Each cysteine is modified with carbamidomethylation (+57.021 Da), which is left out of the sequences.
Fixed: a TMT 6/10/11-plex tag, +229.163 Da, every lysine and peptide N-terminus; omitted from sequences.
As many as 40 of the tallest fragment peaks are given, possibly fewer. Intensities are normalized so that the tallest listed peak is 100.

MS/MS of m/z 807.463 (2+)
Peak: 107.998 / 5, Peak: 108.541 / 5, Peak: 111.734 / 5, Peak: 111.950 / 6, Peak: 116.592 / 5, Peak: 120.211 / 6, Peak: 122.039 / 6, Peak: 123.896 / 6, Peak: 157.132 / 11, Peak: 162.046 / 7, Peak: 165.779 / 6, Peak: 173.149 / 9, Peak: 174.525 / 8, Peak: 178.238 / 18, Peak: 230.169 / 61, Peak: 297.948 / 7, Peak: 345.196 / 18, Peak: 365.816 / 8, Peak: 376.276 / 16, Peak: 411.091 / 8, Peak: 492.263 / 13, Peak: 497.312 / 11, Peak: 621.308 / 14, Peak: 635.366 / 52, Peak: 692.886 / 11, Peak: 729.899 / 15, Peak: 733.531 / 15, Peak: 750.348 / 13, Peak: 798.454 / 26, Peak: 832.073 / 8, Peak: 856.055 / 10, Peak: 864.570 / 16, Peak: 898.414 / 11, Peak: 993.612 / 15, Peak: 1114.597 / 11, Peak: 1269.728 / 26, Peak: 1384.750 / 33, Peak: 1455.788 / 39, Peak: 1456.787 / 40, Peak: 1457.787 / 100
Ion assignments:
230.169,whole tag
345.196,b1
376.276,y1
492.263,b2
497.312,y4^2
621.308,b3
635.366,y6^2
733.531,y2
750.348,b4
798.454,prec-H2O^2
864.570,y3
993.612,y4
1269.728,y6
Peptide candidates:
1) DFEEMKK 0.99
Elemental formula: C64[13C]12H123N12[15N]3O20S; Intensity explained: 42%; Source protein: Cytochrome c oxidase subunit 6C (A0ABI7Y279); Species: Felis catus; Residues whose order the peaks leave open: none

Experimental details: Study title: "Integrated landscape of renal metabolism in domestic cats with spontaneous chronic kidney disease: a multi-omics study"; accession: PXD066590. The origin of the sample is Felis catus. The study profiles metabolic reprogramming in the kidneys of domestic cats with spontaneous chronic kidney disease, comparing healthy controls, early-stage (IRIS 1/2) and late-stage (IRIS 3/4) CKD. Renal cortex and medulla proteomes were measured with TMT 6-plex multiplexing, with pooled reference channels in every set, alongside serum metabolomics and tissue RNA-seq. Experimental condition: material: kidney cortex. For digestion, trypsin was used. Run on Orbitrap Fusion Lumos.